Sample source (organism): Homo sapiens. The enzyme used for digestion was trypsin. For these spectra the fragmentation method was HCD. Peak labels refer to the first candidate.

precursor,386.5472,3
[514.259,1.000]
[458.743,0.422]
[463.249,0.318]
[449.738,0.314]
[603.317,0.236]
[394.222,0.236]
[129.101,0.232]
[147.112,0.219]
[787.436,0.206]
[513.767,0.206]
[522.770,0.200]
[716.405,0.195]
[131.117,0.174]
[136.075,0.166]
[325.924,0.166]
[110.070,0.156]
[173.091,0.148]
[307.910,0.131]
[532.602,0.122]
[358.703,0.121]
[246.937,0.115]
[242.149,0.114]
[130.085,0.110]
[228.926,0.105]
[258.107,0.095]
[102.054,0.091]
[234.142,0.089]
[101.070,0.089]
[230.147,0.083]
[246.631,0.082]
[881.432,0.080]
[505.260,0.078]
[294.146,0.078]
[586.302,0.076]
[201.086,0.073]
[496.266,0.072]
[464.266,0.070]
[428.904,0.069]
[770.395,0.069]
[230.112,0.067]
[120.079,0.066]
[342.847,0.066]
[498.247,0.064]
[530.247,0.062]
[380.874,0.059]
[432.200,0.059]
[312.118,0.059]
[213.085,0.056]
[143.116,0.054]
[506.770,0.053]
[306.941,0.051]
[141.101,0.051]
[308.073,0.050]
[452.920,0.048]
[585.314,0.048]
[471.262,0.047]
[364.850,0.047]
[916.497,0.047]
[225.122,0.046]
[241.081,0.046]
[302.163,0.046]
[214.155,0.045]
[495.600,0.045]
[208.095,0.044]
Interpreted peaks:
101.070  Imm-Q
102.054  Imm-E
129.101  y1-H2O
130.085  y1-NH3
147.112  y1
173.091  internal-EA-CO
201.086  internal-EA
214.155  a2
225.122  b2-NH3
230.112  internal-QE-CO
242.149  b2
258.107  internal-QE
302.163  y5²⁺
358.703  y6²⁺
380.874  precursor-NH3³⁺
394.222  y7²⁺
449.738  y8-H2O²⁺
458.743  y8²⁺
513.767  y9-H2O²⁺
514.259  y9-NH3²⁺
522.770  y9²⁺
585.314  y5-H2O
603.317  y5
716.405  y6
787.436  y7
Top hit: LQEALQRGDK - 99%
Calculated mass: 1156.6200 Da | Error: -0.2 ppm | Intensity explained: 58% | Backbone bonds with an ion: 6 of 9 | Source protein: Rho GTPase-activating protein 4 (ARHGAP4, P98171) | Organism: Homo sapiens